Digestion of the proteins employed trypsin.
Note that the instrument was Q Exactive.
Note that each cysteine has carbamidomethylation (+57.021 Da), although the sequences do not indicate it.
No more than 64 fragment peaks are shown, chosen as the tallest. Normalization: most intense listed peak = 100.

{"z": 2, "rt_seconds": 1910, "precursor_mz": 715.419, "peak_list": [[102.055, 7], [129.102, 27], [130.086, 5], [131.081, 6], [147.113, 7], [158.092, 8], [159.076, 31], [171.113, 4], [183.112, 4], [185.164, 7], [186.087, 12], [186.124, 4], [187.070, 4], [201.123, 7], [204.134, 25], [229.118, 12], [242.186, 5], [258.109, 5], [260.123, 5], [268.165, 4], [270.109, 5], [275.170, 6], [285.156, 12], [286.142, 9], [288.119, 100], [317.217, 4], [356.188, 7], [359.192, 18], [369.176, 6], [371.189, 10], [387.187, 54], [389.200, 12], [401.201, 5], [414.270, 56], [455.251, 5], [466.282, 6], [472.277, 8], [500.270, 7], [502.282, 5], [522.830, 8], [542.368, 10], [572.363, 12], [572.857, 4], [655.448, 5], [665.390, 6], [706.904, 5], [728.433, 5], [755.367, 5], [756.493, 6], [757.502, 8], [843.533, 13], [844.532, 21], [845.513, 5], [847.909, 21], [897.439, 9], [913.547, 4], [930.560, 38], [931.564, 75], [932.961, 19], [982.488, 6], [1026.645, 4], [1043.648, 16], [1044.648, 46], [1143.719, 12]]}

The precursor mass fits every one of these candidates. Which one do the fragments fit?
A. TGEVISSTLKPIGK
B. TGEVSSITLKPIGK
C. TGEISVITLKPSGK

Final answer: A, TGEVISSTLKPIGK. Matched b and y ions stand at 14 for A, 11 for B and 6 for C.

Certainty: 0.99
Labelled peaks:
147.113	y_1
204.134	y_2
317.217	y_3
414.270	y_4
542.368	y_5
655.448	y_6
756.493	y_7
843.533	y_8
930.560	y_9
1043.648	y_10
159.076	b_2
288.119	b_3
387.187	b_4
500.270	b_5
129.102	y_1-18
130.086	y_1-17
186.124	y_2-18
270.109	b_3-18
369.176	b_4-18
131.081	a_2
260.123	a_3
359.192	a_4
472.277	a_5
706.904	precursor-17^2+
171.113	internal IG
183.112	internal IS-18
187.070	internal GE
201.123	internal IS
229.118	internal EV
242.186	internal LK
268.165	internal PIG
286.142	internal GEV
389.200	internal ISST
102.055	immonium E